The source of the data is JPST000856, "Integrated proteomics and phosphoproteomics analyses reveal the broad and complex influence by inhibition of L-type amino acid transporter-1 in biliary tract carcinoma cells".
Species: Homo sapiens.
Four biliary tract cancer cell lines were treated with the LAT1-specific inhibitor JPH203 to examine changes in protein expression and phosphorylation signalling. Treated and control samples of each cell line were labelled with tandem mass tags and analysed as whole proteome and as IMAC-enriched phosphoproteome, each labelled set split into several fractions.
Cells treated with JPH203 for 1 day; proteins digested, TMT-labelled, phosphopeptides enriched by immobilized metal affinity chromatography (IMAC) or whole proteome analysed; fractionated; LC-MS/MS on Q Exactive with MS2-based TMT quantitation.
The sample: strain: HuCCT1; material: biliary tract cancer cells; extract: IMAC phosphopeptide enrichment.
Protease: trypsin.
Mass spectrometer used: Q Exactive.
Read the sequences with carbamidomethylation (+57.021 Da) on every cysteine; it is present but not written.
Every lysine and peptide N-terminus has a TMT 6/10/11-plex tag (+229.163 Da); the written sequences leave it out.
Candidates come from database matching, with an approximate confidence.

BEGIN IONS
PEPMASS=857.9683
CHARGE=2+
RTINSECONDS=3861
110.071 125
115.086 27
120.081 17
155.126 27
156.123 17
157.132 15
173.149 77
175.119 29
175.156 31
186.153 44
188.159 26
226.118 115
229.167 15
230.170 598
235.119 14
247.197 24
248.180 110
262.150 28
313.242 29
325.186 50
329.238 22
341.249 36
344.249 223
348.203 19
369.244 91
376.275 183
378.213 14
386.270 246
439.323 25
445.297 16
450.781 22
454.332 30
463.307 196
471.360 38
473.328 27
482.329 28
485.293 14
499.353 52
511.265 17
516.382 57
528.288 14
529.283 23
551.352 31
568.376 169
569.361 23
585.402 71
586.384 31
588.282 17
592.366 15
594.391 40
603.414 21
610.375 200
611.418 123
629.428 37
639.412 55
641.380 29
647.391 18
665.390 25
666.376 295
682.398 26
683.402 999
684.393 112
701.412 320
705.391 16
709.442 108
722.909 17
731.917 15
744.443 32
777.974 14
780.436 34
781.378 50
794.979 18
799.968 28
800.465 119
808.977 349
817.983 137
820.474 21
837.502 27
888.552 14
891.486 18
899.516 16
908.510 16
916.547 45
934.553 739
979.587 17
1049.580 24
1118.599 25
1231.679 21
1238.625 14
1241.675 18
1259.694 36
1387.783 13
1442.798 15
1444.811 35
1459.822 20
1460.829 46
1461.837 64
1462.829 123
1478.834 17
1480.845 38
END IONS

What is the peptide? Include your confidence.
- RIS(ph)DPQVFSK (confidence 0.99)

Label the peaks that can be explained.
376.275 y1; 463.307 y2; 610.375 y3; 709.442 y4; 837.502 y5; 934.553 y6; 1049.580 y7; 386.270 b1; 499.353 b2; 781.378 b4; 445.297 y2-H2O; 592.366 y3-H2O; 820.474 y5-NH3; 916.547 y6-H2O; 1118.599 y8-H3PO4; 1231.679 y9-H3PO4; 482.329 b2-NH3; 568.376 b3-H3PO4; 683.402 b4-H3PO4; 908.510 b6-H3PO4; 1241.675 b9-H3PO4; 471.360 a2; 808.977 p-H3PO4 2+; 226.118 internal PQ; 325.186 internal PQV; 120.081 immonium F; 230.170 cleaved tag

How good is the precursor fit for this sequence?
With a calculated m/z of 857.9683, the error comes to 0.0 ppm.

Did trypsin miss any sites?
The missed-cleavage count is 1, with no cut after R1.